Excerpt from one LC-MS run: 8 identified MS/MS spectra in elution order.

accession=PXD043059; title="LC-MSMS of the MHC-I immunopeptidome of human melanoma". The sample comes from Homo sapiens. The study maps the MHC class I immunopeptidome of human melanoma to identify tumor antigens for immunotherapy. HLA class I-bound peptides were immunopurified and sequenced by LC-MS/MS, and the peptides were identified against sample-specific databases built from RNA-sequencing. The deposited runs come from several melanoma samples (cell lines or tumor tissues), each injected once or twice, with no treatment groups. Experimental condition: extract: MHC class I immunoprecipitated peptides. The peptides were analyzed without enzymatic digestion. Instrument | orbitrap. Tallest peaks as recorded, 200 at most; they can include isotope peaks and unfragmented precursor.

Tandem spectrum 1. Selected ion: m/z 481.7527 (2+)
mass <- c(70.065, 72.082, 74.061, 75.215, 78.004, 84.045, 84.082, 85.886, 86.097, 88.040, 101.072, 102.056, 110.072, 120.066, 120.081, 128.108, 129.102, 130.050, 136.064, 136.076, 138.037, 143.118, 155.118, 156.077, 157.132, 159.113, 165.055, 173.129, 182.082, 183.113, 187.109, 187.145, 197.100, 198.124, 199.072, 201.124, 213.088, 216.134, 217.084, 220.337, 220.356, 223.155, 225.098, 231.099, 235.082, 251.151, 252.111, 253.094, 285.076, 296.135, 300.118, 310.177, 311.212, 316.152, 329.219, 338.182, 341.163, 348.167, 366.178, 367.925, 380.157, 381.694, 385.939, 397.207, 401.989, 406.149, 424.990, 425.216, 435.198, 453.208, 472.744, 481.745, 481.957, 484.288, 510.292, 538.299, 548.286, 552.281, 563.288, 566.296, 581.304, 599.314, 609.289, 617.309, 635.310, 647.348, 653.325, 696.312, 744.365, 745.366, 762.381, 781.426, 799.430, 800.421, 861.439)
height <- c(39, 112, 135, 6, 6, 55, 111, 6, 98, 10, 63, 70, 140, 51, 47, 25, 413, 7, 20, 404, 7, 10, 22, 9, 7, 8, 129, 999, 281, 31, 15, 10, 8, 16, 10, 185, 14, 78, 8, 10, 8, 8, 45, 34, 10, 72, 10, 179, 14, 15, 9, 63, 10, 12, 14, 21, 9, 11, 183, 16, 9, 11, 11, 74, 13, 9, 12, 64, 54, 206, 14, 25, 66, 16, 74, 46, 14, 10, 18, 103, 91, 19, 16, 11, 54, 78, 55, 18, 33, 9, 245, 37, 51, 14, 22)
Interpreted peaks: 72.082 [immonium V], 74.061 [a1], 84.082 [immonium K-NH3], 86.097 [immonium L/I], 88.040 [immonium D], 110.072 [immonium H], 136.076 [immonium Y], 173.129 [a2], 182.082 [y1], 183.113 [b2-H2O], 198.124 [SK-H2O internal], 201.124 [b2], 216.134 [SK internal], 223.155 [HL-CO internal], 225.098 [DH-CO internal], 251.151 [HL internal], 253.094 [DH internal], 310.177 [y2], 316.152 [b3], 329.219 [LSK internal], 338.182 [HLS internal], 366.178 [DHL internal], 381.694 [y6(2+)], 397.207 [y3], 425.216 [a4], 435.198 [b4-H2O], 453.208 [b4], 472.744 [prec-H2O(2+)], 510.292 [y4], 538.299 [a5], 548.286 [b5-H2O], 566.296 [b5], 635.310 [b6-H2O], 647.348 [y5], 653.325 [b6], 744.365 [y6-H2O], 745.366 [y6-H2O 13C], 762.381 [y6], 781.426 [b7], 861.439 [y7]
Putative peptide: TVDHLSKY
Confidence: high, 99%
Molecular formula: C43H67N11O14 | Calculated monoisotopic mass: 961.4869 Da | Intensity explained: 73%

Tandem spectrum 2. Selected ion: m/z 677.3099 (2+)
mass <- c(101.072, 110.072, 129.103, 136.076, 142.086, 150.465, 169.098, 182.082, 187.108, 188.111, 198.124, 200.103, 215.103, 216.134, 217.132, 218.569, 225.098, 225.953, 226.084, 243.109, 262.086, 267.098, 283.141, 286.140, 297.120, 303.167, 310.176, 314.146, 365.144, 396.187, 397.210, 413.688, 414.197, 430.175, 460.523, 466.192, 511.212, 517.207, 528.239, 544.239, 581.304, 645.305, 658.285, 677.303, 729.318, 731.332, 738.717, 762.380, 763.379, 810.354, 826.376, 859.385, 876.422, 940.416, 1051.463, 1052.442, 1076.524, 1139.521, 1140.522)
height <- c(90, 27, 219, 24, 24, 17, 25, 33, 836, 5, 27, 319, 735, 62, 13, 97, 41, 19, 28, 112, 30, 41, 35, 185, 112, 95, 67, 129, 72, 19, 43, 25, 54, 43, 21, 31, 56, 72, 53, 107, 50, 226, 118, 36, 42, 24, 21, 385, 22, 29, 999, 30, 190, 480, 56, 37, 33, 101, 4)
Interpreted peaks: 101.072 [immonium Q], 136.076 [immonium Y], 169.098 [PA internal], 182.082 [y1], 187.108 [a2], 188.111 [a2 13C], 198.124 [SK-H2O internal], 200.103 [AQ internal], 215.103 [b2], 216.134 [SK internal], 243.109 [QN internal], 262.086 [NM[Oxidation] internal], 283.141 [NPA internal], 286.140 [b3], 310.176 [y2], 314.146 [AQN internal], 396.187 [b4-H2O], 397.210 [y3], 413.688 [y7(2+)], 414.197 [b4], 430.175 [PANM[Oxidation] internal], 511.212 [b5-NH3], 517.207 [PANM[Oxidation]S internal], 528.239 [b5], 544.239 [y4], 645.305 [prec-CH4SO(2+)], 658.285 [y5], 729.318 [y6], 762.380 [y7-CH4SO], 763.379 [y7-CH4SO 13C], 826.376 [y7], 876.422 [y8-CH4SO], 940.416 [y8], 1051.463 [y9-NH3], 1139.521 [y10], 1140.522 [y10 13C]
Putative peptide: DVAQNPANM[Oxidation]SKY
Confidence: high, 99%
Molecular formula: C56H88N16O21S | Calculated monoisotopic mass: 1352.6031 Da | Intensity explained: 84%

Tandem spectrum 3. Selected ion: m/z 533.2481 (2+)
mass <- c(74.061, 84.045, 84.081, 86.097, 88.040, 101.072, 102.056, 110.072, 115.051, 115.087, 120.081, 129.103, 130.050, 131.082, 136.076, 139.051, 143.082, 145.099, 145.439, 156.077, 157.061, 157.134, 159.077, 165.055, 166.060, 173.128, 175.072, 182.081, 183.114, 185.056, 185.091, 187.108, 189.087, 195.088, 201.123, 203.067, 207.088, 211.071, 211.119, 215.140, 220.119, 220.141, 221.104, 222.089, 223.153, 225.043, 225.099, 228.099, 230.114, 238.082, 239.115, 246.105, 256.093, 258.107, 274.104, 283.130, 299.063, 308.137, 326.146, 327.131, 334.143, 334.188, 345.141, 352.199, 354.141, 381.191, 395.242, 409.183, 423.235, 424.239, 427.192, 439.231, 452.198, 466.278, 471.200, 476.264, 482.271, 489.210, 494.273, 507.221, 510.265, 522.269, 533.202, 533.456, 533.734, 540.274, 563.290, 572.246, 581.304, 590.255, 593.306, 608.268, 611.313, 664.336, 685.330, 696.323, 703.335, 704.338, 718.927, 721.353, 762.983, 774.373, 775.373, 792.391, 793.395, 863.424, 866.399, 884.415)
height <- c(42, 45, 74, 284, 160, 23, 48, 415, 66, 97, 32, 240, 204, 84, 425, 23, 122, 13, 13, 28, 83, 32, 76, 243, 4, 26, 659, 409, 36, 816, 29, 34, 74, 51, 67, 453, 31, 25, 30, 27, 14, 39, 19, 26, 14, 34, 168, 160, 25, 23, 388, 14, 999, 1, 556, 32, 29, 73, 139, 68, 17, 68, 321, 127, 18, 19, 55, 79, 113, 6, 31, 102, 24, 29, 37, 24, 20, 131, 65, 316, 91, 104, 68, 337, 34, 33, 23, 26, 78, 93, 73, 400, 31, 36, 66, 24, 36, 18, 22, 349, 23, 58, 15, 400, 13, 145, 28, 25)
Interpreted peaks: 74.061 [immonium T], 86.097 [immonium L/I], 88.040 [a1], 110.072 [immonium H], 115.087 [AA-CO internal], 131.082 [SA-CO internal], 136.076 [immonium Y], 143.082 [AA internal], 159.077 [SA internal], 175.072 [a2], 182.081 [y1], 185.056 [b2-H2O], 189.087 [ST internal], 203.067 [b2], 207.088 [HS-H2O internal], 211.119 [TH-CO internal], 215.140 [IT internal], 221.104 [TH-H2O internal], 225.099 [HS internal], 230.114 [SAA internal], 239.115 [TH internal], 256.093 [b3-H2O], 274.104 [b3], 283.130 [y2], 308.137 [THS-H2O internal], 326.146 [THS internal], 327.131 [b4-H2O], 334.188 [ITH-H2O internal], 345.141 [b4], 352.199 [ITH internal], 423.235 [AITH internal], 424.239 [AITH internal 13C], 427.192 [THST internal], 439.231 [ITHS internal], 489.210 [y4-H2O], 507.221 [y4], 590.255 [y5-H2O], 608.268 [y5], 721.353 [y6], 774.373 [y7-H2O], 775.373 [y7-H2O 13C], 792.391 [y7], 793.395 [y7 13C], 863.424 [y8], 866.399 [b9-H2O], 884.415 [b9]
Putative peptide: DSAAITHSTY
Confidence: high, 99%
Molecular formula: C45H68N12O18 | Calculated monoisotopic mass: 1064.4775 Da | Intensity explained: 74%

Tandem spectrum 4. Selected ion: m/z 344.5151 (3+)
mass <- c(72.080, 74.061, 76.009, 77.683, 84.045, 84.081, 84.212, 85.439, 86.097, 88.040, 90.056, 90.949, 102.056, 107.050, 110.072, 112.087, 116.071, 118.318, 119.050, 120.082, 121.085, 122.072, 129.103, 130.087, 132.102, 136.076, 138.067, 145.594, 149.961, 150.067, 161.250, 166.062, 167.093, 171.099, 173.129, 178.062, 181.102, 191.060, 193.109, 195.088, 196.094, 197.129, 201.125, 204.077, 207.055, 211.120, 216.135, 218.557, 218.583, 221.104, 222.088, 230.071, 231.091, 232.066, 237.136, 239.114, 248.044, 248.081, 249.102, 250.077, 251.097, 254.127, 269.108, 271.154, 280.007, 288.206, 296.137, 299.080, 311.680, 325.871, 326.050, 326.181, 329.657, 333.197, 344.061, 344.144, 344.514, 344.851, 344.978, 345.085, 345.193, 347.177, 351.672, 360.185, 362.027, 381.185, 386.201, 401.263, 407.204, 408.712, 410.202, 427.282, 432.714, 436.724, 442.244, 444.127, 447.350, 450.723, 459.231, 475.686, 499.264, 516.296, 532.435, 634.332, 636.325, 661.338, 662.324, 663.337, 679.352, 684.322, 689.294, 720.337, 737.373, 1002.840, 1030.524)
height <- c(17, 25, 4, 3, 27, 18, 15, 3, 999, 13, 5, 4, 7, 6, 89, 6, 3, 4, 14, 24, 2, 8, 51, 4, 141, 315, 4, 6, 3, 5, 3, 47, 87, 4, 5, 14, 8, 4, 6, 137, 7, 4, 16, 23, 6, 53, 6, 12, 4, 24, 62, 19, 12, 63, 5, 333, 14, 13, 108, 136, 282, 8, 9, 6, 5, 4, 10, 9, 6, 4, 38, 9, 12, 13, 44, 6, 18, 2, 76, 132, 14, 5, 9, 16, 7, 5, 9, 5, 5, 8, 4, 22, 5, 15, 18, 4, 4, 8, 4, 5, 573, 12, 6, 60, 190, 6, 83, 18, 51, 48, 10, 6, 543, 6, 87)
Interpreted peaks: 74.061 [a1], 86.097 [immonium L/I], 88.040 [immonium D], 110.072 [immonium H], 112.087 [immonium R-NH3], 132.102 [y1], 136.076 [immonium Y], 167.093 [HG-CO internal], 195.088 [HG internal], 196.094 [HG internal 13C], 211.120 [a2], 221.104 [b2-H2O], 239.114 [b2], 271.154 [GGR internal], 296.137 [b3], 311.680 [b6(2+)], 344.514 [prec(3+)], 344.851 [prec(3+) 13C], 360.185 [b7-H2O(2+)], 442.244 [GRID internal], 450.723 [b8(2+)], 720.337 [b7-NH3], 737.373 [b7]
Putative peptide: THGGRIDYI
Confidence: fairly high, 90%
Molecular formula: C45H70N14O14 | Calculated monoisotopic mass: 1030.5196 Da | Intensity explained: 51%

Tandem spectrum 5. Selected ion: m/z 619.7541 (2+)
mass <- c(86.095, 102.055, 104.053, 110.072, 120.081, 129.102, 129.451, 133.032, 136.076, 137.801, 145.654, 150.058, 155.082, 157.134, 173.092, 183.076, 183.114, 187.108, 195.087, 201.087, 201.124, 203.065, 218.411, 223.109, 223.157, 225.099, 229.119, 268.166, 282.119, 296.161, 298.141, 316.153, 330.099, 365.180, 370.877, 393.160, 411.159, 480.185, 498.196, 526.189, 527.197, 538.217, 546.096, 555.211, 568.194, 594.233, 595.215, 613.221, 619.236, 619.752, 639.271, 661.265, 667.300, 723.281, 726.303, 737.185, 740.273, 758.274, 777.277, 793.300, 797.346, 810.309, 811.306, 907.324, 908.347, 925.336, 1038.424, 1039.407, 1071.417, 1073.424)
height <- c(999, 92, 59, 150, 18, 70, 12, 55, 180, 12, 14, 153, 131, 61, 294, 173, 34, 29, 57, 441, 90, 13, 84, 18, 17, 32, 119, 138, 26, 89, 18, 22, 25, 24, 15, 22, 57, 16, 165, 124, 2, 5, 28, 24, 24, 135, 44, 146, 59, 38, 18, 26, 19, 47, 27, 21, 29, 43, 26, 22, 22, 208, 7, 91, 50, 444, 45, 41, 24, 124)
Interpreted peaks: 86.095 [immonium L/I], 102.055 [a1], 104.053 [immonium M], 110.072 [immonium H], 136.076 [immonium Y], 150.058 [y1], 173.092 [a2], 183.076 [b2-H2O], 195.087 [GH internal], 201.087 [b2], 201.124 [ID-CO internal], 203.065 [DS internal], 225.099 [HS internal], 229.119 [ID internal], 282.119 [GHS internal], 296.161 [b3-H2O], 298.141 [IDS-H2O internal], 316.153 [IDS internal], 411.159 [SEGH internal], 594.233 [y5], 619.752 [prec(2+)], 723.281 [y6], 810.309 [y7], 811.306 [y7 13C], 907.324 [y8-H2O], 925.336 [y8], 1038.424 [y9]
Putative peptide: EAIDSEGHSYM
Confidence: high, 99%
Molecular formula: C51H75N13O21S | Calculated monoisotopic mass: 1237.4921 Da | Intensity explained: 68%

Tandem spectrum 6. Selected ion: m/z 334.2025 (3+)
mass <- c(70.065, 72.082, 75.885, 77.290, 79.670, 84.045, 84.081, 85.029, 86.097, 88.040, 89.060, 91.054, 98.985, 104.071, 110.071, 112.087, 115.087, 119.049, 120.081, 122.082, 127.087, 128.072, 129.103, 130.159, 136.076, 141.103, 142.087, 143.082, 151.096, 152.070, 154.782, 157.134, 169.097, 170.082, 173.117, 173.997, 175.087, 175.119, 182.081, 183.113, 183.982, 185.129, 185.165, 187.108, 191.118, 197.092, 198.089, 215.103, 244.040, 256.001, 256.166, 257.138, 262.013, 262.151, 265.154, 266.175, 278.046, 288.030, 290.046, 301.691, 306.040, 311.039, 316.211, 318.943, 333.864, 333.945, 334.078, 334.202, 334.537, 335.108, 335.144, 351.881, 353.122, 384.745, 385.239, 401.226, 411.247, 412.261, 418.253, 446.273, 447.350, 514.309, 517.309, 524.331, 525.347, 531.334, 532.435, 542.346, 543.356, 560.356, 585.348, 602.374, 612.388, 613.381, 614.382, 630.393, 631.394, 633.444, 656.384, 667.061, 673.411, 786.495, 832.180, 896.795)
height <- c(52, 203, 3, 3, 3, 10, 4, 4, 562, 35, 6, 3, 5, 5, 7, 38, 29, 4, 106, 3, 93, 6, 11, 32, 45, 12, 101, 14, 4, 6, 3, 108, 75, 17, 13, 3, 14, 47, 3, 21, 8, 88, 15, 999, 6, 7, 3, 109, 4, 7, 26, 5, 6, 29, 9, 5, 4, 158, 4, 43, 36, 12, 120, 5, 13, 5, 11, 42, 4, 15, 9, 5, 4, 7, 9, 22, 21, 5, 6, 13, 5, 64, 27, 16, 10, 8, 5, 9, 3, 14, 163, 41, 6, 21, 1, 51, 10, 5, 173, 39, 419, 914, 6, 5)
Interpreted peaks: 72.082 [immonium V], 86.097 [immonium L/I], 88.040 [a1], 112.087 [immonium R-NH3], 115.087 [AA-CO internal], 143.082 [AA internal], 157.134 [IA-CO internal], 175.119 [y1], 185.129 [IA internal], 187.108 [a2], 197.092 [b2-H2O], 215.103 [b2], 256.166 [IAA internal], 262.151 [y2], 266.175 [y4(2+)], 301.691 [y5(2+)], 334.202 [prec(3+)], 334.537 [prec(3+) 13C], 384.745 [y7-H2O(2+)], 385.239 [y7-NH3(2+)], 401.226 [y3-NH3], 418.253 [y3], 514.309 [y4-NH3], 531.334 [y4], 585.348 [y5-NH3], 602.374 [y5], 656.384 [y6-NH3], 673.411 [y6], 786.495 [y7]
Putative peptide: DVIAALRSR
Confidence: high, 99%
Molecular formula: C42H77N15O13 | Calculated monoisotopic mass: 999.5825 Da | Intensity explained: 75%

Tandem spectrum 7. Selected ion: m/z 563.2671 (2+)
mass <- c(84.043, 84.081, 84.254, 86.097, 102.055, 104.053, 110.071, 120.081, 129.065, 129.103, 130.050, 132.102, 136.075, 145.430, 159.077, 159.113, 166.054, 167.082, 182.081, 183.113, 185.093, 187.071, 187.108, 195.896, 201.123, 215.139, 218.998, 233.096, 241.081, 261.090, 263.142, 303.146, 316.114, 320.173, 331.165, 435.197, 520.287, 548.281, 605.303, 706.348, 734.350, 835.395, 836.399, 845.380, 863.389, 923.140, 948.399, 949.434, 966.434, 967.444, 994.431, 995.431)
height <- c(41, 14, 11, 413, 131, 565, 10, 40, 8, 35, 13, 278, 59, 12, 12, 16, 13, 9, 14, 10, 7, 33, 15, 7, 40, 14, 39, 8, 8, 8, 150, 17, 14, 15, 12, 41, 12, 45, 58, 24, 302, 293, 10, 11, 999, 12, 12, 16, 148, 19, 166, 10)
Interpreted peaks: 84.043 [immonium E-H2O], 86.097 [immonium L/I], 102.055 [immonium E], 104.053 [immonium M], 132.102 [y1], 136.075 [immonium Y], 159.077 [GE-CO internal], 187.071 [GE internal], 233.096 [EM-CO internal], 261.090 [EM internal], 263.142 [y2], 303.146 [b2-NH3], 316.114 [GEE internal], 320.173 [b2], 435.197 [b3], 520.287 [a4], 548.281 [b4], 605.303 [b5], 706.348 [a6], 734.350 [b6], 835.395 [a7], 836.399 [a7 13C], 845.380 [b7-H2O], 863.389 [b7], 966.434 [a8], 967.444 [a8 13C], 994.431 [b8], 995.431 [b8 13C]
Putative peptide: YRDIGEEML
Confidence: high, 99%
Molecular formula: C48H76N12O17S | Calculated monoisotopic mass: 1124.5172 Da | Intensity explained: 91%

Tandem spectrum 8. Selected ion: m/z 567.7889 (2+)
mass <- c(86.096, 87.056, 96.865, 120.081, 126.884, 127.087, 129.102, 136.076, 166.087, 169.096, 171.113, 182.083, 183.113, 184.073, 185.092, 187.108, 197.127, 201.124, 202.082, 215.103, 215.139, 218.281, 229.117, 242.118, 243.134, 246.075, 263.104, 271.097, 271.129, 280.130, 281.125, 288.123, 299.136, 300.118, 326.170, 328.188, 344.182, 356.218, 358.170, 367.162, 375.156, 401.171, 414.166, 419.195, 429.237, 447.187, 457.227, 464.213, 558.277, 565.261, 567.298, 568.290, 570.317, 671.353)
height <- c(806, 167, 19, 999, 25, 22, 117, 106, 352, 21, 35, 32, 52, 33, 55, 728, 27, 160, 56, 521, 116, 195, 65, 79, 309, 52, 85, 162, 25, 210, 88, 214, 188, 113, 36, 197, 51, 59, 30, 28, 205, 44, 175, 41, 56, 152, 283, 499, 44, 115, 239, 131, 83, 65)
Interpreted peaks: 86.096 [immonium L/I], 87.056 [immonium N], 120.081 [immonium F], 166.087 [y1], 184.073 [SN-H2O internal], 185.092 [PS internal], 187.108 [a2], 197.127 [LT-H2O internal], 202.082 [SN internal], 215.103 [b2], 215.139 [LT internal], 243.134 [IE internal], 263.104 [y2-NH3], 280.130 [y2], 281.125 [PSN-H2O internal], 299.136 [PSN internal], 326.170 [ELT-H2O internal], 328.188 [b3], 344.182 [ELT internal], 356.218 [IEL internal], 367.162 [y3], 429.237 [a4], 447.187 [y4-NH3], 457.227 [b4], 464.213 [y4], 565.261 [y5], 570.317 [b5], 671.353 [b6]
Putative peptide: DVIELTPSNF
Confidence: high, 99%
Molecular formula: C51H79N11O18 | Calculated monoisotopic mass: 1133.5605 Da | Intensity explained: 73%